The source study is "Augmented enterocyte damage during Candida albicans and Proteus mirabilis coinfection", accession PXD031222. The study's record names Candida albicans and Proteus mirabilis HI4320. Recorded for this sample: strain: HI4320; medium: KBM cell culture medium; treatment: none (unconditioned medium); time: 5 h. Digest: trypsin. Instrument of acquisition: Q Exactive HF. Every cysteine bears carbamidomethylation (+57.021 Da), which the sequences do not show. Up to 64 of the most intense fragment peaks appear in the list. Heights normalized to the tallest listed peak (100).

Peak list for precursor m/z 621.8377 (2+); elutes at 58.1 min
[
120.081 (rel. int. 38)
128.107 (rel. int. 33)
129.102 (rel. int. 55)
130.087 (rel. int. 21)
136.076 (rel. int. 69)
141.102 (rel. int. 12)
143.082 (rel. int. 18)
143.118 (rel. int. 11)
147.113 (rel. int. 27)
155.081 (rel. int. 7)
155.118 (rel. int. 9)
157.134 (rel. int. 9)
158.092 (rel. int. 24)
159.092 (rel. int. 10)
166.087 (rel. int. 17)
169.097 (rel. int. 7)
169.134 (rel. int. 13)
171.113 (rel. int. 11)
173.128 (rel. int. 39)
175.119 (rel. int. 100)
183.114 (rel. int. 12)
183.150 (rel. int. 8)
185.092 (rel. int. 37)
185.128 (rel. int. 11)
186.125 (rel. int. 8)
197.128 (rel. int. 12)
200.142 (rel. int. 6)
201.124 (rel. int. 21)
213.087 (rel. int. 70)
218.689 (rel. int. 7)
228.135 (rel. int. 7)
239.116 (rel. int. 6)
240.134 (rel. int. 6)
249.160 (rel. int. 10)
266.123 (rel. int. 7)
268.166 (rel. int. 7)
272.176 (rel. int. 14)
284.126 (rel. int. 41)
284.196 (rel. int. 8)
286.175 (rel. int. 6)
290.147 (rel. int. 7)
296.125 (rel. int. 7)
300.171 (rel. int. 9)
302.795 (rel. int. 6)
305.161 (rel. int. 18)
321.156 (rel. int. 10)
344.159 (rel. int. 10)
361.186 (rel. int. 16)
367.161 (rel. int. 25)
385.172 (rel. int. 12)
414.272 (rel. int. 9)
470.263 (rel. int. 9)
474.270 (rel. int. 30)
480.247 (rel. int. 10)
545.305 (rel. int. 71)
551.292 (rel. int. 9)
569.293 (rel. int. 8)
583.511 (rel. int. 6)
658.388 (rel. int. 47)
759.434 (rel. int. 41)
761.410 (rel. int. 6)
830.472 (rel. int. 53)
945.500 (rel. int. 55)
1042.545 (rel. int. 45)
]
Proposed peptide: VTPDATLAIADR
Probability correct: 99%
Modifications: none; Formula: C53H91N15O19; Calculated mass: 1241.6616 Da; Precursor error: -0.6 ppm; Matched intensity: 57%; Backbone bonds with an ion: 10 of 11; Species: Proteus mirabilis; Measured neutral mass: 1241.661 Da; Residues the ladder does not order: V1-T2
Assigned peaks: {"157.134": "internal LA-CO", "158.092": "y_1-NH3", "173.128": "a_2", "175.119": "y_1", "183.114": "b_2-H2O", "185.092": "internal PD-CO", "185.128": "internal LA", "201.124": "b_2", "213.087": "internal PD", "268.166": "internal ATL-H2O", "284.126": "internal PDA", "286.175": "internal ATL", "290.147": "y_2", "344.159": "y_3-NH3", "361.186": "y_3", "385.172": "internal TPDA", "474.270": "y_4", "545.305": "y_5", "569.293": "internal PDATLA", "658.388": "y_6", "759.434": "y_7", "830.472": "y_8", "945.500": "y_9", "1042.545": "y_10"}